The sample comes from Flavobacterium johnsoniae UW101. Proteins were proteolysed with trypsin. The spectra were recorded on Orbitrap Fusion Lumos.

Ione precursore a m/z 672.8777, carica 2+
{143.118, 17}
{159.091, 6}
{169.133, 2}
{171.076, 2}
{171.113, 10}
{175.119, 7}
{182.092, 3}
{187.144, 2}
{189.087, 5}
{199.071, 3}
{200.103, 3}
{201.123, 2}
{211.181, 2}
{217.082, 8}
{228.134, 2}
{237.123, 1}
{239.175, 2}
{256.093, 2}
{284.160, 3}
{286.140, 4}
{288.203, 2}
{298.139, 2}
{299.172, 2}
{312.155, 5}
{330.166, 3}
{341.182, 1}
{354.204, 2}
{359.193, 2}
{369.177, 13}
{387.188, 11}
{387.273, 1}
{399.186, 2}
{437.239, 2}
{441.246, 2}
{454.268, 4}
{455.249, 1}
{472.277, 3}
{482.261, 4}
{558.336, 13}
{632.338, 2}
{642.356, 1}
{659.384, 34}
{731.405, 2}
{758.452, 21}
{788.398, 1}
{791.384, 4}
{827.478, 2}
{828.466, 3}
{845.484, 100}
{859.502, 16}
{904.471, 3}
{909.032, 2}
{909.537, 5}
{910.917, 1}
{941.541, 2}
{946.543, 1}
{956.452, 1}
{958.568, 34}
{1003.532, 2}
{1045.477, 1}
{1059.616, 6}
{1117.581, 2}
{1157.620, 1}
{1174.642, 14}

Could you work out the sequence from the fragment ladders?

The precursor m/z of 672.8777 at charge 2+ translates to a neutral mass of 1343.741 Da.

y ladder (C-terminus first), start = water + proton (19.018):
y1 175.119: +156.101 = R
y2 288.203: +113.084 = L/I
y3 387.273: +99.070 = V
y5 558.336: +171.063 = a gap that fits G + N (order open)
y6 659.384: +101.048 = T
y7 758.452: +99.068 = V
y8 845.484: +87.032 = S
y9 958.568: +113.084 = L/I
y10 1059.616: +101.048 = T
y11 1174.642: +115.026 = D
Spacing between the final y ion and MH+: 170.11 = a gap that fits A + V, or G + L/I (order open)

Start at 1.007 (a proton) and follow the b series from the N-terminus:
b2 171.113: +170.106 = a gap that fits A + V, or G + L/I (order open)
b3 286.140: +115.027 = D
b4 387.188: +101.048 = T

These singly charged ions give only part of the sequence: [170.106 Da]DTLSVT[171.063 Da]VLR. L stands for leucine or isoleucine, which have the same mass.

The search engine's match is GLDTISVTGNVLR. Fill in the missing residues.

The gap of 170.106 is GL, calculated 170.106.
The gap of 171.063 is GN, calculated 171.064.
The whole peptide comes to 1343.741 Da, against 1343.741 measured.

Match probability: 99%
Peak assignments:
143.118 a2
171.113 b2
175.119 y1
189.087 DT-CO internal
199.071 DT-H2O internal
201.123 IS internal
217.082 DT internal
286.140 b3
288.203 y2
312.155 LDT-H2O internal
330.166 LDT internal
359.193 a4
369.177 b4-H2O
387.188 b4
387.273 y3
482.261 b5-H2O
558.336 y5
642.356 y6-NH3
659.384 y6
758.452 y7
827.478 y8-H2O
845.484 y8
941.541 y9-NH3
958.568 y9
1059.616 y10
1157.620 y11-NH3
1174.642 y11
Probable co-eluting peptide: NLNVLAC[Carbamidomethyl]IGNTR [z=2] - b2 228.134, b4 441.246, y7 791.384, y8 904.471, y9 1003.532, y10 1117.581